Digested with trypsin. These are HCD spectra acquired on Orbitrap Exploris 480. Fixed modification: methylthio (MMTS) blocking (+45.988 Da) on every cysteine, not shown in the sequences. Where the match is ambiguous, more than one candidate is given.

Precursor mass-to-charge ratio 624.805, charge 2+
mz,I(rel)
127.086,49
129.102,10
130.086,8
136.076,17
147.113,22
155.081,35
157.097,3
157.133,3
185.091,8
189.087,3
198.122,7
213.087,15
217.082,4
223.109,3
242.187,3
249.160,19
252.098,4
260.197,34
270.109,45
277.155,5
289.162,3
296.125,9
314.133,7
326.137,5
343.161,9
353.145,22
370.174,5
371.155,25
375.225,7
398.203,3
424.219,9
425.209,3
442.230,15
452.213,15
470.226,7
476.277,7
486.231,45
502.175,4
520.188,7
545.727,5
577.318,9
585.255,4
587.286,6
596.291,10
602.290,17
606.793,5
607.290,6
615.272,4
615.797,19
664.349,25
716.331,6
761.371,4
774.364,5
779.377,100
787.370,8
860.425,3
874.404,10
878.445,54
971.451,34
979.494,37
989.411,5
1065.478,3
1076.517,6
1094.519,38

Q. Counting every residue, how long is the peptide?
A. The peptide has 12 residues.

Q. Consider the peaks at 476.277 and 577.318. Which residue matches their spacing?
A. Taking the difference yields 101.041, in agreement with threonine (T), residue mass 101.048.

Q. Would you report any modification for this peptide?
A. The answer is no.

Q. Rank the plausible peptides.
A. GPDTVDSTTDIK
Confidence: near certain, 99%

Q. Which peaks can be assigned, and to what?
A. a(2) at 127.09, y(1)-H2O at 129.10, y(1)-NH3 at 130.09, y(1) at 147.11, b(2) at 155.08, int. PD-CO at 185.09, int. ST at 189.09, int. PD at 213.09, int. DT at 217.08, y(2)-H2O at 242.19, b(3)-H2O at 252.10, y(2) at 260.20, b(3) at 270.11, int. PDT-H2O at 296.13, int. PDT at 314.13, a(4) at 343.16, b(4)-H2O at 353.15, b(4) at 371.16, y(3) at 375.23, a(5) at 442.23, b(5)-H2O at 452.21, b(5) at 470.23, y(4) at 476.28, y(5) at 577.32, b(6) at 585.26, y(11)-H2O^2 at 587.29, y(11)^2 at 596.29, precursor-H2O^2 at 615.80, y(6) at 664.35, y(7)-H2O at 761.37, y(7) at 779.38, y(8) at 878.45, y(9) at 979.49, b(10) at 989.41, y(10)-H2O at 1076.52, y(10) at 1094.52

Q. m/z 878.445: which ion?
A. Ion: y(8). m/z: 878.445. Corresponds to the last 8 residues (VDSTTDIK), charge 1+.

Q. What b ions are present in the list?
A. b2, b3, b4, b5, b6 and b10.